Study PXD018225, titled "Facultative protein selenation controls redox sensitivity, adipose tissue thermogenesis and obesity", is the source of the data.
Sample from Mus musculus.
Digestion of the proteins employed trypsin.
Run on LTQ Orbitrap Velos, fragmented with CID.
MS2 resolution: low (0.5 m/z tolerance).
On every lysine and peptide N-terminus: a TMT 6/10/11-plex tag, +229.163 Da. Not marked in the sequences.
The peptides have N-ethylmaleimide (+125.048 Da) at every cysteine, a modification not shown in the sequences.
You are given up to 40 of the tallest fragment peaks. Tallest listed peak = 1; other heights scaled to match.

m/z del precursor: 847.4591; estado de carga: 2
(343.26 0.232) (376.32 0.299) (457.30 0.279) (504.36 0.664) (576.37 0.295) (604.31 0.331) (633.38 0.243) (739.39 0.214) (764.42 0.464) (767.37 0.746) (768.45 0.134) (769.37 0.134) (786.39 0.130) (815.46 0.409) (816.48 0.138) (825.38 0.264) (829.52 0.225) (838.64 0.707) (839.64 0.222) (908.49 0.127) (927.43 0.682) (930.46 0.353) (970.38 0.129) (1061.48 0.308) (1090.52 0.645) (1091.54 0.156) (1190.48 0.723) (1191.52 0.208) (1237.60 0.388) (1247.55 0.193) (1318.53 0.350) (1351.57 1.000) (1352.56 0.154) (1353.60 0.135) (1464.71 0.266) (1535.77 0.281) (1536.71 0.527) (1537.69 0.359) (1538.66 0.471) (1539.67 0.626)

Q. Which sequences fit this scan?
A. INFYYMEGAK, 0.99

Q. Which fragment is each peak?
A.
m/z 343.26: b1
m/z 376.32: y1
m/z 457.30: b2
m/z 504.36: y3
m/z 576.37: a3
m/z 604.31: b3
m/z 633.38: y4
m/z 739.39: a4
m/z 764.42: y5
m/z 767.37: b4
m/z 768.45: b4 isotope
m/z 838.64: parent-H2O++
m/z 927.43: y6
m/z 930.46: b5
m/z 1061.48: b6
m/z 1090.52: y7
m/z 1091.54: y7 isotope
m/z 1190.48: b7
m/z 1191.52: b7 isotope
m/z 1237.60: y8
m/z 1247.55: b8
m/z 1318.53: b9
m/z 1351.57: y9
m/z 1352.56: y9 isotope